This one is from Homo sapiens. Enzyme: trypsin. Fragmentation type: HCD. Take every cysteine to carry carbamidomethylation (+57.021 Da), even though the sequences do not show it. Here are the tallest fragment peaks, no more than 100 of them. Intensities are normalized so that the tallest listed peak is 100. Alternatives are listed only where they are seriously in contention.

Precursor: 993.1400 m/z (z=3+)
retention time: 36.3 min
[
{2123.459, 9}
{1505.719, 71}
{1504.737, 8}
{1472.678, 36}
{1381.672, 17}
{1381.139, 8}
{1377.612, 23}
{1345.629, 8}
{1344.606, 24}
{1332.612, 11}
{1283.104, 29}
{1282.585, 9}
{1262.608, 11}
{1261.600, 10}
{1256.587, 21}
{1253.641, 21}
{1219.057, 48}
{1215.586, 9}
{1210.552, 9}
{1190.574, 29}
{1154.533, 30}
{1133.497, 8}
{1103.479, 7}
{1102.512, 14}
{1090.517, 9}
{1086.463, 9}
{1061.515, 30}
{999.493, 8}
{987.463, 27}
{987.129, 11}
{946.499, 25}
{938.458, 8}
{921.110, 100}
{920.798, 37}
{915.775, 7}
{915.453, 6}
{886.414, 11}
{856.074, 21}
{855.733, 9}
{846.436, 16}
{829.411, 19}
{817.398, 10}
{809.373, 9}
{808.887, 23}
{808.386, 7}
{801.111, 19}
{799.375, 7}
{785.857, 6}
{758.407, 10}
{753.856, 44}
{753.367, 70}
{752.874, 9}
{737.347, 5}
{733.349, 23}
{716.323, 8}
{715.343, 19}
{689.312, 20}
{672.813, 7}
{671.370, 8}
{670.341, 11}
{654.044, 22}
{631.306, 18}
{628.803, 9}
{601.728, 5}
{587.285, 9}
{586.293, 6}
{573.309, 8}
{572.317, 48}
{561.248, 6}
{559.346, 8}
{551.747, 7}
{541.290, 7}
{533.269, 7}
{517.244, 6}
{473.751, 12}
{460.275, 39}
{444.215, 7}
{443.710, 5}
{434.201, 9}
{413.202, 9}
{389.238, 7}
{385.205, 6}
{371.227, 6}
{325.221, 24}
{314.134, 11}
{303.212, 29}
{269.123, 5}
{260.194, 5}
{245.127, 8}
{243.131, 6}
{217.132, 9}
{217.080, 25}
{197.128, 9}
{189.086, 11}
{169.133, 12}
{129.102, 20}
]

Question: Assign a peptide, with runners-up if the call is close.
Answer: SEPVKEESSELEQPFAQ[Deamidated]DTSSVGPDRK
Certainty: 0.90

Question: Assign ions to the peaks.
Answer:
y1-H2O+: 129.102
internal PV-CO: 169.133
a2+: 189.086
internal PV: 197.128
b2+: 217.080
internal PF-CO: 217.132
internal EL: 243.131
internal PF: 245.127
y2+: 303.212
b3+: 314.134
internal PVK: 325.221
a4+: 385.205
b4+: 413.202
b8++: 443.710
y9++: 473.751
b5+: 541.290
b10++: 551.747
y5+: 572.317
y12++: 631.306
b6+: 670.341
y6+: 671.370
b12++: 672.813
y14++: 753.367
y7+: 758.407
b7+: 799.375
y15-H2O++: 808.386
y15-NH3++: 808.887
y15++: 817.398
b8+: 886.414
y25+++: 921.110
y17++: 938.458
y9+: 946.499
precursor-H2O+++: 987.129
precursor-NH3+++: 987.463
y10+: 1061.515
y21++: 1154.533
y11+: 1190.574
y22-NH3++: 1210.552
b11+: 1215.586
y22++: 1219.057
y12+: 1261.600
y12+ M+1: 1262.608
y23++: 1283.104
y24++: 1332.612
b12+: 1344.606
y25++: 1381.139
b13+: 1472.678
y14+: 1505.719